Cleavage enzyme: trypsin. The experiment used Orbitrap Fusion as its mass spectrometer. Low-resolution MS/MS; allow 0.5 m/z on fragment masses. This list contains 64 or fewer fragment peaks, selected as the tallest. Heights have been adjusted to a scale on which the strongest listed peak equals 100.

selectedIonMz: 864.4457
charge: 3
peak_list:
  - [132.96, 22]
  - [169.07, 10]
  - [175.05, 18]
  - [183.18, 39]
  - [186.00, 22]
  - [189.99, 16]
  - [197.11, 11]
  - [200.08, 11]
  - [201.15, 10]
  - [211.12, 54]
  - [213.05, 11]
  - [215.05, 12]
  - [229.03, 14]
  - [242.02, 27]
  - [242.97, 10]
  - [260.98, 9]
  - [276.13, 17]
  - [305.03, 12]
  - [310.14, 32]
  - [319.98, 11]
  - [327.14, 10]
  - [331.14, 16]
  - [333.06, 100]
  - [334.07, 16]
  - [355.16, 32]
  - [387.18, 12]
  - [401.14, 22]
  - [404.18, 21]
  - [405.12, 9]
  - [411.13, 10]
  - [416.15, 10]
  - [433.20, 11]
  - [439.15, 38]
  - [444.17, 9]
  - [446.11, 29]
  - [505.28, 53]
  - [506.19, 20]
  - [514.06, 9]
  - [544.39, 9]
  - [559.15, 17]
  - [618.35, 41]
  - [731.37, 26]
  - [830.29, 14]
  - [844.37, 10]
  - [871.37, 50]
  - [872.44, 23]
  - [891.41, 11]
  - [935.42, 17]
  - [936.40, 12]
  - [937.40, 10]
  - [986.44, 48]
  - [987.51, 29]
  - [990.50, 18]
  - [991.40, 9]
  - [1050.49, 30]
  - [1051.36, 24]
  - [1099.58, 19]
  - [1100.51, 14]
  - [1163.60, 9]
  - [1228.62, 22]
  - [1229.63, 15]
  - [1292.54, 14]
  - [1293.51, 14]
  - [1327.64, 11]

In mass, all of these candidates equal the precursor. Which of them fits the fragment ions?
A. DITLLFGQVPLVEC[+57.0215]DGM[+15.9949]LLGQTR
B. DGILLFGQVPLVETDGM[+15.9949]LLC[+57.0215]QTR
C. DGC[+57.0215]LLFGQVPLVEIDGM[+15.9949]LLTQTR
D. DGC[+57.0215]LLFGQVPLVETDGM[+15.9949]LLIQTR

C. Matched b and y ions stand at 7 for A, 5 for B, 16 for C and 10 for D.

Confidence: very high, 99%
Fragment matches: {"y1": 175.05, "y2": 276.13, "y3": 404.18, "y4": 505.28, "y5": 618.35, "y5^2": 310.14, "y6": 731.37, "y8": 935.42, "y9": 1050.49, "y10": 1163.60, "y11": 1292.54, "b3": 333.06, "b4": 446.11, "b5": 559.15, "b8": 891.41, "b9": 990.50, "y3-NH3": 387.18, "a3": 305.03, "y4 M+1": 506.19, "y8 M+1": 936.40, "b9 M+1": 991.40, "y9 M+1": 1051.36, "y11 M+1": 1293.51}